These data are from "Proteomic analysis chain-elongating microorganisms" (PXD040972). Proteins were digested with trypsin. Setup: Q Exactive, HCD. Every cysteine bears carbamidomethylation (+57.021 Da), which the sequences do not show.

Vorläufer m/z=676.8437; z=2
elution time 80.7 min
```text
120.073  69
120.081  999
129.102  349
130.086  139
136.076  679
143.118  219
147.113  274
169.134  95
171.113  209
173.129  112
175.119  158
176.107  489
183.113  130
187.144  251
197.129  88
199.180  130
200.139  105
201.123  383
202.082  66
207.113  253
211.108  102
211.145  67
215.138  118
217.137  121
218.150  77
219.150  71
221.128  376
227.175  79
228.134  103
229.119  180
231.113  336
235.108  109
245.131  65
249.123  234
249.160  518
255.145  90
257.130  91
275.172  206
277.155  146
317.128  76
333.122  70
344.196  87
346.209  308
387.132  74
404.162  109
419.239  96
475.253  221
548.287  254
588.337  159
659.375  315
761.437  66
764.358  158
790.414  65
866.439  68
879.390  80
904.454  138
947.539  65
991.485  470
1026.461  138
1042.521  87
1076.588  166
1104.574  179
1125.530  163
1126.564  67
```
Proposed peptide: FTIANM(+15.99)AIEAGAK [good, 90%]
Chemical formula: C59H97N15O19S; Calculated mass: 1351.6806 Da; Precursor error: -5.7 ppm; Matched intensity: 45%; Backbone bonds with an ion: 9 of 12; Observed mass: 1351.673 Da
Marked peaks: imm F (120.08); y1-H2O (129.10); y1-NH3 (130.09); y1 (147.11); y2-H2O (200.14); y2-NH3 (201.12); y2 (218.15); a2 (221.13); b2-H2O (231.11); b2 (249.12); y3 (275.17); ANM(+15.99) internal (333.12); b3-H2O (344.20); y4 (346.21); ANM(+15.99)A internal (404.16); y5 (475.25); y6 (588.34); y7 (659.38); y10 (991.49); y11 (1104.57)